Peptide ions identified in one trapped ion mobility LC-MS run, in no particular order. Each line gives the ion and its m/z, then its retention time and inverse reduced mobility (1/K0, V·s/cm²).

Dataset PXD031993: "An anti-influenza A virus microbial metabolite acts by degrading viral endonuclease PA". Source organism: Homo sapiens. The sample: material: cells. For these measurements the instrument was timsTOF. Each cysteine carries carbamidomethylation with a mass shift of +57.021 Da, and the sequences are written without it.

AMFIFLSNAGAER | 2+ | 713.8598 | 71.3 min | 1.013
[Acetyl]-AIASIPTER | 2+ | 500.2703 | 34.1 min | 0.865
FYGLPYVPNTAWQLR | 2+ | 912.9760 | 81.8 min | 1.147
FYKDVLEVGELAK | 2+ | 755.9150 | 53.0 min | 1.083
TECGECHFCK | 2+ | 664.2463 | 8.0 min | 0.946
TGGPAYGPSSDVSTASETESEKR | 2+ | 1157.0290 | 19.8 min | 1.231
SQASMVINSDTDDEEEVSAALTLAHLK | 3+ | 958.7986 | 76.8 min | 1.182
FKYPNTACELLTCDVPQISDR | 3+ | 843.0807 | 63.3 min | 0.971
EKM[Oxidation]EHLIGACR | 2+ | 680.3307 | 20.9 min | 1.007
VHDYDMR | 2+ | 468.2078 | 8.6 min | 0.840
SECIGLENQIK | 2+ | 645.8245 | 32.6 min | 0.954
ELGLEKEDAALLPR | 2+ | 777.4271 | 48.9 min | 1.077
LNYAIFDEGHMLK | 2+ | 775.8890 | 56.7 min | 1.119
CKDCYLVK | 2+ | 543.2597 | 12.4 min | 0.902
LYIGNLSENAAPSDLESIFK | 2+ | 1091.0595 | 82.0 min | 1.287
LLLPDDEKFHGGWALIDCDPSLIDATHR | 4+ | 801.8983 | 74.1 min | 1.016
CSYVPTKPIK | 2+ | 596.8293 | 18.5 min | 0.920
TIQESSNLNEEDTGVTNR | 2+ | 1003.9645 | 23.2 min | 1.142
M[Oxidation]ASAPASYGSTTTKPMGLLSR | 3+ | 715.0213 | 39.8 min | 0.898
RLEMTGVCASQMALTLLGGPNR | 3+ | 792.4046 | 77.2 min | 0.960
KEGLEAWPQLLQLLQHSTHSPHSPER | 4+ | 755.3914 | 71.2 min | 0.959
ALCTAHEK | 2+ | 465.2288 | 6.9 min | 0.815
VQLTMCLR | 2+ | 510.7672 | 43.5 min | 0.867
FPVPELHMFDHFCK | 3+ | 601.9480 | 68.1 min | 0.872
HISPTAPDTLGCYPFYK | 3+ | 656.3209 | 52.1 min | 0.968
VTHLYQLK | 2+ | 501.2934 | 19.7 min | 0.881
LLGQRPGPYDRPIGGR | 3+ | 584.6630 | 24.1 min | 0.841
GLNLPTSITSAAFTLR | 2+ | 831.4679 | 80.0 min | 1.094
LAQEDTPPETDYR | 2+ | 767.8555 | 21.8 min | 1.019
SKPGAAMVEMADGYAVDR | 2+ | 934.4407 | 43.2 min | 1.120
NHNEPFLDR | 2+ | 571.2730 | 19.5 min | 0.889
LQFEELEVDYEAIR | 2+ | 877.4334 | 73.1 min | 1.098
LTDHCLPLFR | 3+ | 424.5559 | 45.7 min | 0.762
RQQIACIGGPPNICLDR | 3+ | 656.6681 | 45.6 min | 0.846
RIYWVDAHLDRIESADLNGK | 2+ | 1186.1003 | 65.0 min | 1.303
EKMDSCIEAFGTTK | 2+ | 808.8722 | 32.5 min | 1.080
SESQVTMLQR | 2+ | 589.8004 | 23.6 min | 0.902
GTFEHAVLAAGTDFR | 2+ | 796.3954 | 49.3 min | 1.074
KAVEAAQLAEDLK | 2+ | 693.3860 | 34.4 min | 0.996
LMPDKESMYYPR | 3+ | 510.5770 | 32.3 min | 0.806
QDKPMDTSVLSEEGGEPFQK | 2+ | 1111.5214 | 42.3 min | 1.217
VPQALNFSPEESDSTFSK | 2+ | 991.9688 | 53.0 min | 1.164
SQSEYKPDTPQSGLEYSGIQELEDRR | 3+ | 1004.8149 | 47.0 min | 1.040
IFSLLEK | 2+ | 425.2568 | 45.1 min | 0.784
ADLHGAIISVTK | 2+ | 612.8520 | 34.8 min | 0.937
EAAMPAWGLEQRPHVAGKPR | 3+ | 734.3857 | 31.9 min | 0.985
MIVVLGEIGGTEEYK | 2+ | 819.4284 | 66.3 min | 1.059
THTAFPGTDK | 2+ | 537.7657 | 10.8 min | 0.860
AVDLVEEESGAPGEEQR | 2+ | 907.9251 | 32.3 min | 1.094
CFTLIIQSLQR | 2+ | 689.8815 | 72.1 min | 0.987
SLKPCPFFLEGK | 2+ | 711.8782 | 50.5 min | 0.990
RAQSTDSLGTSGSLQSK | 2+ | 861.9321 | 12.3 min | 1.093
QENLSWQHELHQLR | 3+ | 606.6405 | 37.3 min | 0.868
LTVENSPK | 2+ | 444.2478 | 10.7 min | 0.824
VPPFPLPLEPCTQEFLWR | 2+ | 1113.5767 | 89.7 min | 1.259
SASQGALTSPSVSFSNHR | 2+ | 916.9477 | 30.3 min | 1.140
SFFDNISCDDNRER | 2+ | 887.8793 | 39.3 min | 1.089
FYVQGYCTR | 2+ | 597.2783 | 31.8 min | 0.925
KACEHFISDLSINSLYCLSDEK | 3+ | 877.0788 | 65.8 min | 0.994
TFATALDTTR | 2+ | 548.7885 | 32.8 min | 0.894
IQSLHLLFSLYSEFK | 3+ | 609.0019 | 84.1 min | 0.869
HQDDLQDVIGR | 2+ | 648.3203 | 30.8 min | 0.957
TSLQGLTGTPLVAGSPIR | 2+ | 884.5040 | 64.2 min | 1.118
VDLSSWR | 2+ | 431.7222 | 38.3 min | 0.786